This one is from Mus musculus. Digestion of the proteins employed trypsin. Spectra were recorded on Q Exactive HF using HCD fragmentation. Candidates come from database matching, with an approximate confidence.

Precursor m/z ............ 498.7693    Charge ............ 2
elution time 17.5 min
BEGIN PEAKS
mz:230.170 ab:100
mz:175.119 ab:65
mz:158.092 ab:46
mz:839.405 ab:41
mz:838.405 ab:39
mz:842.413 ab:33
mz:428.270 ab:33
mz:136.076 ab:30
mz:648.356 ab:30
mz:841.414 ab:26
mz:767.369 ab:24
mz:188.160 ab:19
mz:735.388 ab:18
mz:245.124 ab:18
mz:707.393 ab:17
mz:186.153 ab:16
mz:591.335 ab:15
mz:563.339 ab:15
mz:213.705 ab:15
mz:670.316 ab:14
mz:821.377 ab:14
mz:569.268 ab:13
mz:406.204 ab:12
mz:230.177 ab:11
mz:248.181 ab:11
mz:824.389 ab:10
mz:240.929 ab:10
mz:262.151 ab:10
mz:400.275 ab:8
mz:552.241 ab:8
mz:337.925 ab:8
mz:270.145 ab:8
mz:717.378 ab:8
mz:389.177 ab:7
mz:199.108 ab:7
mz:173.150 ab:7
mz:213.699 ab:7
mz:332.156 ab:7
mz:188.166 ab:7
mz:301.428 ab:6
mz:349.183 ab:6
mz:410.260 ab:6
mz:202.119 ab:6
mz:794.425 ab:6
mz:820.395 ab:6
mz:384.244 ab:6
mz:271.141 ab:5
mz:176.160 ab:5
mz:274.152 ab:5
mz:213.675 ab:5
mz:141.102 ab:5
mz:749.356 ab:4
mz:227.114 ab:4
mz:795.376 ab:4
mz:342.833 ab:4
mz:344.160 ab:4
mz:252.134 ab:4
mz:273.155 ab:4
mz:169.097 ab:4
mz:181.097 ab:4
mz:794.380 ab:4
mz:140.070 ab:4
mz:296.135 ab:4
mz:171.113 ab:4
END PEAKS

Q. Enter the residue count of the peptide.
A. A total of 7 residues.

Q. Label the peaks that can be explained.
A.
y1+ +R: 175.119
y2+ +S: 262.151
y3+ +S: 349.183
y4+ +G: 406.204
y5+ +Y: 569.268
y6+ +T: 670.316
b2+ +(tmt)-PT: 428.270
b3+ +Y: 591.335
b4+ +G: 648.356
b5+ +S: 735.388
y1-NH3+: 158.092
y2-NH3+: 245.124
y3-NH3+: 332.156
y4-NH3+: 389.177
y5-NH3+: 552.241
b2-H2O+: 410.260
b5-H2O+: 717.378
a2+: 400.275
a3+: 563.339
a5+: 707.393
imm. Y: 136.076
whole tag: 230.170

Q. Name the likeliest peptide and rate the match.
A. (tmt)-PTYGSSR (0.99)

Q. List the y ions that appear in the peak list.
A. y1, y2, y3, y4, y5 and y6.